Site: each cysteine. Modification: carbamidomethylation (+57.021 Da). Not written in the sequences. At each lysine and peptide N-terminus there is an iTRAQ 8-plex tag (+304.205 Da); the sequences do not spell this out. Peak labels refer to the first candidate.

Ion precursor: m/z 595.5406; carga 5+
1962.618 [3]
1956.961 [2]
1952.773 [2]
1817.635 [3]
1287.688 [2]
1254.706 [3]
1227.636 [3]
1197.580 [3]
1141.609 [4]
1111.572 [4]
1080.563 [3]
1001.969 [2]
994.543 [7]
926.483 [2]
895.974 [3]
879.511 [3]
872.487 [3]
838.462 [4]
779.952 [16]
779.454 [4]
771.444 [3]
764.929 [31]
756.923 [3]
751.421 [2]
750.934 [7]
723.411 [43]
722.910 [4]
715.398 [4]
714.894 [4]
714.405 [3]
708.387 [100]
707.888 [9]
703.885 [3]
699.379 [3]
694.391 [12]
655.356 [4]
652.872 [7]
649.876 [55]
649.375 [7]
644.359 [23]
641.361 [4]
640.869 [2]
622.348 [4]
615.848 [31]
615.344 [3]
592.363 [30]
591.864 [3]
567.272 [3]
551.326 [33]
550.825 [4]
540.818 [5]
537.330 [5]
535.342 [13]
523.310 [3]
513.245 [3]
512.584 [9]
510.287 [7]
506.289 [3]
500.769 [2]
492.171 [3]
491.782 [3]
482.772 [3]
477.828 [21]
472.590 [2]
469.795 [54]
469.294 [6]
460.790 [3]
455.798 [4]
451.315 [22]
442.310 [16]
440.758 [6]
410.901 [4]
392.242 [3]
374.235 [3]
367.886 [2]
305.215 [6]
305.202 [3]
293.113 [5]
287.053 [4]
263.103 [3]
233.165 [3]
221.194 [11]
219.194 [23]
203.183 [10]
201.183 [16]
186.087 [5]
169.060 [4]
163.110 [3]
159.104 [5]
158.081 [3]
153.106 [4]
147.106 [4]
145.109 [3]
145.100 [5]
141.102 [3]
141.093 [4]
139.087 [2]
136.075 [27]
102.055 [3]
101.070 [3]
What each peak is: 101.07 (immonium Q), 102.06 (immonium E), 136.08 (immonium Y), 186.09 (internal GQ), 263.10 (internal FD), 293.11 (internal YE), 305.22 (tag ion), 392.24 (b1), 442.31 (y2^2), 451.32 (y1), 460.79 (b4-H2O^2), 469.80 (b4^2), 477.83 (y3^2), 492.17 (internal FDND), 506.29 (b3), 535.34 (y4^2), 551.33 (b5^2), 592.36 (y5^2), 615.85 (b6^2), 640.87 (y6-H2O^2), 641.36 (y6-NH3^2), 644.36 (b7^2), 649.88 (y6^2), 699.38 (b8-H2O^2), 708.39 (b8^2), 714.41 (y7-H2O^2), 714.89 (y7-NH3^2), 715.40 (y7-NH3^2 13C), 723.41 (y7^2), 764.93 (b9^2), 771.44 (y8-NH3^2), 779.95 (y8^2), 838.46 (b10^2), 872.49 (y10^2), 895.97 (b11^2)
Top candidate: SGGKYEGQLFDNDAKK (99%)
Calculated mass: 2972.6642 Da
Mass error: +0.8 ppm
Matched intensity: 66%

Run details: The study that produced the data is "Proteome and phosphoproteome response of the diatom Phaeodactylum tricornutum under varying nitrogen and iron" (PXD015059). Sample: Phaeodactylum tricornutum. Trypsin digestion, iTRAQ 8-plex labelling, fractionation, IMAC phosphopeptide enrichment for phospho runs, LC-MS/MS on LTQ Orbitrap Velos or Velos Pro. Acquisition was done on LTQ Orbitrap Velos.